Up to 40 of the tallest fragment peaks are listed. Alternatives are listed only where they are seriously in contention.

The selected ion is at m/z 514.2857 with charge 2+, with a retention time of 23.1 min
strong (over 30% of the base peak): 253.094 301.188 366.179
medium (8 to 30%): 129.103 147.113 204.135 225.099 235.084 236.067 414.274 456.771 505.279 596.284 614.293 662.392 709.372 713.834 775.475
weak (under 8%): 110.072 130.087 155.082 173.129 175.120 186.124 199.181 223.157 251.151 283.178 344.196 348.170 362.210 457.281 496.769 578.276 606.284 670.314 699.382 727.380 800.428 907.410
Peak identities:
m/z 147.113: y1
m/z 204.135: y2
m/z 301.188: y3
m/z 414.274: y4
m/z 662.392: y6
m/z 775.475: y7
m/z 456.771: y8 2+
m/z 253.094: b2
m/z 366.179: b3
m/z 614.293: b5
m/z 727.380: b6
m/z 129.103: y1-H2O
m/z 130.087: y1-NH3
m/z 186.124: y2-H2O
m/z 283.178: y3-H2O
m/z 235.084: b2-H2O
m/z 348.170: b3-H2O
m/z 596.284: b5-H2O
m/z 709.372: b6-H2O
m/z 225.099: a2
m/z 699.382: a6
m/z 505.279: precursor-H2O 2+
m/z 155.082: int PG
m/z 223.157: int HI-CO
m/z 251.151: int HI
m/z 344.196: int IFT-H2O
m/z 362.210: int IFT
m/z 110.072: H immonium
Candidate: DHIFTLPGK (confident)
PTMs: none
Elemental formula: C48H74N12O13
Intensity explained: 87%
Protein match: Metallo-beta-lactamase family protein (DVU_2765, Q727T9)
Location: 172-180
Neutral mass: 1026.557 Da

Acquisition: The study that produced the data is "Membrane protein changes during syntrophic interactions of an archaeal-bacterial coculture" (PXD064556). The study covers Nitratidesulfovibrio vulgaris str. Hildenborough and Methanococcus maripaludis S2. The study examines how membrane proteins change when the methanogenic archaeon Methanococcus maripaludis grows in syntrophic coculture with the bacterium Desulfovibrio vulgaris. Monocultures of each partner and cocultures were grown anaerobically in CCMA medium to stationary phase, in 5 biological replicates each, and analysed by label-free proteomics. The sample: material: whole cells; medium: CCMA medium, anaerobic, 37 °C; time: stationary phase. Proteins were proteolysed with trypsin. The measurements used Orbitrap Exploris 480 as the mass spectrometer and HCD for fragmentation.